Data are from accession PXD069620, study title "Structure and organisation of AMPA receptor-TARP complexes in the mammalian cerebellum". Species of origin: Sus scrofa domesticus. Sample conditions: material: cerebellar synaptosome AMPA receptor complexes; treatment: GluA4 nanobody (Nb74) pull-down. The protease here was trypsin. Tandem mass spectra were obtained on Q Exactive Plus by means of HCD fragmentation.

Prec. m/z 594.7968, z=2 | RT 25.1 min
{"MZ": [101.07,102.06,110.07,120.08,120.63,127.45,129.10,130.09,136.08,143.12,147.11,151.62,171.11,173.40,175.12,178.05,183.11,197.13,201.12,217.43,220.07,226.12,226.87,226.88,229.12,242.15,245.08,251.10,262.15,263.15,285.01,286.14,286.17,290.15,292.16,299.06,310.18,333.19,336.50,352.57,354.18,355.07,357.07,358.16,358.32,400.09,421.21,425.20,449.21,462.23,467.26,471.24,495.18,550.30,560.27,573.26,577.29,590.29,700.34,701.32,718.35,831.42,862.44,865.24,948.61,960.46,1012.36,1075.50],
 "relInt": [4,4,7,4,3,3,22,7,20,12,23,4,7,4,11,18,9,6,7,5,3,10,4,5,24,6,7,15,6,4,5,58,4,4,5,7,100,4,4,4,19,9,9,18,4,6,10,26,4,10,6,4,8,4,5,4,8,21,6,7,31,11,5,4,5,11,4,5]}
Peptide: LDELQGEAASR [0.98]
Formula: C48H81N15O20
Precursor mass error: +0.7 ppm
Bond coverage: 8 of 10
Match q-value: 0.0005
Observed mass: 1187.579 Da
Ion assignments: 175.12 y1 | 262.15 y2 | 333.19 y3 | 590.29 y6 | 718.35 y7 | 831.42 y8 | 960.46 y9 | 1075.50 y10 | 229.12 b2 | 358.16 b3 | 471.24 b4 | 573.26 y6-NH3 | 700.34 y7-H2O | 701.32 y7-NH3 | 201.12 a2 | 101.07 immonium Q | 102.06 immonium E